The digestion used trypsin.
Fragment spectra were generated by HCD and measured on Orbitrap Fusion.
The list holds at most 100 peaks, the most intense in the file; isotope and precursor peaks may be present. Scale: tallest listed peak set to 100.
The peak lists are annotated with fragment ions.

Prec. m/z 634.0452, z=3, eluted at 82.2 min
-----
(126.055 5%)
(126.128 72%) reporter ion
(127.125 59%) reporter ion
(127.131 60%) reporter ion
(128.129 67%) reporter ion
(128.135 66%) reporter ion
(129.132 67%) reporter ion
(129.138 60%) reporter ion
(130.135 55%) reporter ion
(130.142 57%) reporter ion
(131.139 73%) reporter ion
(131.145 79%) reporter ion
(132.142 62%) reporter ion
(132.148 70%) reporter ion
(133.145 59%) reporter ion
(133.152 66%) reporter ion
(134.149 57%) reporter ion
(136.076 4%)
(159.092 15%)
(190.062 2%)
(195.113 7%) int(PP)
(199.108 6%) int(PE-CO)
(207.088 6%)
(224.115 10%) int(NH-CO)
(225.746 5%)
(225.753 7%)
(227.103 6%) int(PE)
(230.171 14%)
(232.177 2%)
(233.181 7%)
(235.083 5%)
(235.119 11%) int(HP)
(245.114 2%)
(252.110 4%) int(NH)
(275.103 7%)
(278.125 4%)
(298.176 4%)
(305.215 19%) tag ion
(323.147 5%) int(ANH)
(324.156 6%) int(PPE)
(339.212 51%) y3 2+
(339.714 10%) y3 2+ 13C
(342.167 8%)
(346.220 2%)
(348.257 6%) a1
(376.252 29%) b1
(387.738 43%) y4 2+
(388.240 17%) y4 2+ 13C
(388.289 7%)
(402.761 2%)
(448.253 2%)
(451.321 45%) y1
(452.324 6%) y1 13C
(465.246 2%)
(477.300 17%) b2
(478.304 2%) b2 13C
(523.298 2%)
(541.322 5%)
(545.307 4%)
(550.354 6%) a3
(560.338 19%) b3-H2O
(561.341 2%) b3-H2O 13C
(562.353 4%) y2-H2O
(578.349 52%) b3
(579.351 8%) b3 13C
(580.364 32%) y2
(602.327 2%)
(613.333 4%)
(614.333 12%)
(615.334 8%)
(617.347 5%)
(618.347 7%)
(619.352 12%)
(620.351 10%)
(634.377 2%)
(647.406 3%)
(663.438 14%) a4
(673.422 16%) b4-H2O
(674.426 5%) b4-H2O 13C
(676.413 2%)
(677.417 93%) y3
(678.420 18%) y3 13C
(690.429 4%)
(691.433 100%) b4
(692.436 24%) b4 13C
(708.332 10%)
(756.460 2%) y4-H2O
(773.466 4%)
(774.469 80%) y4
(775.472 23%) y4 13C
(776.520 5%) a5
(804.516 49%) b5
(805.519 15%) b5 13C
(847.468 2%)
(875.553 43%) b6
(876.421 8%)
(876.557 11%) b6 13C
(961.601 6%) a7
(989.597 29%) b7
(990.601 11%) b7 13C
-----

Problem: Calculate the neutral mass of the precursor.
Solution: By the relation M = (m/z − 1.00728) × 3, M is 1899.114 Da.

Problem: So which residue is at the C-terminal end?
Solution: Lysine [K].

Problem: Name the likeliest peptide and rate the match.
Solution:
1) [TMTpro]-ATTLIANHPPEK[TMTpro] (0.99)